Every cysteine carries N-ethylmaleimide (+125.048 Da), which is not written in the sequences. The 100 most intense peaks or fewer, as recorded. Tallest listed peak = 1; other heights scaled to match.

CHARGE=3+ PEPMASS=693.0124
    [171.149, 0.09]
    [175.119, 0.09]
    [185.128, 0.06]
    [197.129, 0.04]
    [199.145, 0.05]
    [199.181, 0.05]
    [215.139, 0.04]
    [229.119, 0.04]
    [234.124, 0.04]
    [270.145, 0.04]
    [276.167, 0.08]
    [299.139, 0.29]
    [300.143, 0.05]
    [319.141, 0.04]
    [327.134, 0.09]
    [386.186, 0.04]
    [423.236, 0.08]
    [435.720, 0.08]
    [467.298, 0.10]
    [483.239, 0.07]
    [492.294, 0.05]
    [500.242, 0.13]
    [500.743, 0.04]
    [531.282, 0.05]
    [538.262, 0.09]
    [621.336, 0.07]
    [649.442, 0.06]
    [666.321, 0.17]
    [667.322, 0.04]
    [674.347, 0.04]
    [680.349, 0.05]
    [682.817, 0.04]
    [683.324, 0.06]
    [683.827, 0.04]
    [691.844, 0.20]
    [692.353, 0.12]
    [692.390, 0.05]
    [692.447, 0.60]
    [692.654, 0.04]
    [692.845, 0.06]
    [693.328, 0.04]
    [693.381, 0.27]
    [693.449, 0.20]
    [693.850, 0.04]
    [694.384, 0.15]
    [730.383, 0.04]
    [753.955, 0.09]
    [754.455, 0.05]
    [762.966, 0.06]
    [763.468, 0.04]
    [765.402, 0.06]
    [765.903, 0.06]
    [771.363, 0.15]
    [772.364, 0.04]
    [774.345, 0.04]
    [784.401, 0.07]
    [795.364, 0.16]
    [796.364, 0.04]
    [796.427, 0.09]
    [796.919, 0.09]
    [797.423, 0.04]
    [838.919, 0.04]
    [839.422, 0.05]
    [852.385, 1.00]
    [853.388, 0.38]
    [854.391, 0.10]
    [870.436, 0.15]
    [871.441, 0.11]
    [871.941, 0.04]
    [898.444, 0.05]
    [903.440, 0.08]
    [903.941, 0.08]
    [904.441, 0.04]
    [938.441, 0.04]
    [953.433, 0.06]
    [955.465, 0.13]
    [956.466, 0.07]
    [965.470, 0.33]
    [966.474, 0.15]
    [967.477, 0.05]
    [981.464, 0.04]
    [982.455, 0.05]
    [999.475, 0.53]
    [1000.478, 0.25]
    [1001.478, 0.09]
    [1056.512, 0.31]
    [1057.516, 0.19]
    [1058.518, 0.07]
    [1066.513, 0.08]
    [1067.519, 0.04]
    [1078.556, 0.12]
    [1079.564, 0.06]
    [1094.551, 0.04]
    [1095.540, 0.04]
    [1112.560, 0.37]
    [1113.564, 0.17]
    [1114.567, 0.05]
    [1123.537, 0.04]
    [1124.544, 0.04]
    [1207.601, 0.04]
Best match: (+26)-KGESQTNVEIIGEQDFTR (prob. 35%)
Measured neutral mass: 2076.015 Da
Matched peaks:
y1: 175.119
VE internal: 229.119
y2: 276.167
b7(2+): 386.186
y3: 423.236
b8(2+): 435.720
y8(2+): 483.239
b9(2+): 500.242
b9(2+) iso1: 500.743
y4: 538.262
y5: 666.321
y5 iso1: 667.322
b7: 771.363
b7 iso1: 772.364
y6: 795.364
y6 iso1: 796.364
y7: 852.385
y7 iso1: 853.388
y7 iso2: 854.391
b8: 870.436
b8 iso1: 871.441
y8: 965.470
y8 iso1: 966.474
y8 iso2: 967.477
b9-H2O: 981.464
b9-NH3: 982.455
b9: 999.475
b9 iso1: 1000.478
b9 iso2: 1001.478
y9: 1078.556
y9 iso1: 1079.564
b10-H2O: 1094.551
b10-NH3: 1095.540
b10: 1112.560
b10 iso1: 1113.564
b10 iso2: 1114.567
y10: 1207.601

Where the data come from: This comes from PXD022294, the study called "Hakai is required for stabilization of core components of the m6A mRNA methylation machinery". Sample source (organism): Drosophila melanogaster. Recorded for this sample: strain: S2R+; material: cells; silac mix: Hakai knockdown (heavy) vs lacZ control knockdown (light), forward. Proteins were digested with trypsin. How were the spectra acquired? On Q Exactive Plus, using HCD.